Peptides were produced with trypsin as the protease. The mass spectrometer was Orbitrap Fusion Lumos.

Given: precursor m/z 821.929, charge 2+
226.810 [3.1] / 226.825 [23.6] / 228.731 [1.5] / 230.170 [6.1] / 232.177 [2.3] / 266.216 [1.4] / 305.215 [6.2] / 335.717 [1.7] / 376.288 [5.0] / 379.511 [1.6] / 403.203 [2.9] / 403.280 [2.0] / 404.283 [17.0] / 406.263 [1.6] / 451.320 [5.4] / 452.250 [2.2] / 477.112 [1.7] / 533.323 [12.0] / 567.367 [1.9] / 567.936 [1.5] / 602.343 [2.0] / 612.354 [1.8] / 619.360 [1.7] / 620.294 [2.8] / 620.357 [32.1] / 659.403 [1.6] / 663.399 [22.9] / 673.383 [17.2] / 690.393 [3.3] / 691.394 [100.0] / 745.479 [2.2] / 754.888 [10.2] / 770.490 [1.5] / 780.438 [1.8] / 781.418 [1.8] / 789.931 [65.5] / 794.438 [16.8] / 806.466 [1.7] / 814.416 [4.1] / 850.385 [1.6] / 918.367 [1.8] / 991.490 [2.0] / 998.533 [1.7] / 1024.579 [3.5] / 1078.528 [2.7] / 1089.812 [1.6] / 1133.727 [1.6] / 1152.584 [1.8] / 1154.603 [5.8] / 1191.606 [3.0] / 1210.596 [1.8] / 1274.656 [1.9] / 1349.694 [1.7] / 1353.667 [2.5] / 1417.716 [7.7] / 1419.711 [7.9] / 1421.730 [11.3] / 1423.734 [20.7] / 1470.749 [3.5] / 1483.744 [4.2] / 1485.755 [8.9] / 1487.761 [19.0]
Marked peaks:
mz,ion
403.203,y3 +NNR
991.490,y8
1078.528,y9 +S
1191.606,y10 +L
452.250,b1 +[TMTpro]-M[Oxidation]
998.533,b6
659.403,b4-CH4SO
806.466,b5-CH4SO
789.931,precursor-CH4SO 2+
305.215,intact tag
Peptide: [TMTpro]-M[Oxidation]LSAFQLENNR [90%]
Modified residues: a TMTpro tag on the N-terminus and oxidation on M1 | Elemental formula: C64[13C]7H116N18[15N]2O22S | Calculated monoisotopic mass: 1641.8469 Da | Bonds covered: 5 of 10 | Neutral mass: 1641.843 Da | Order taken from the database: A4-Q6, L7-E8, N9-R11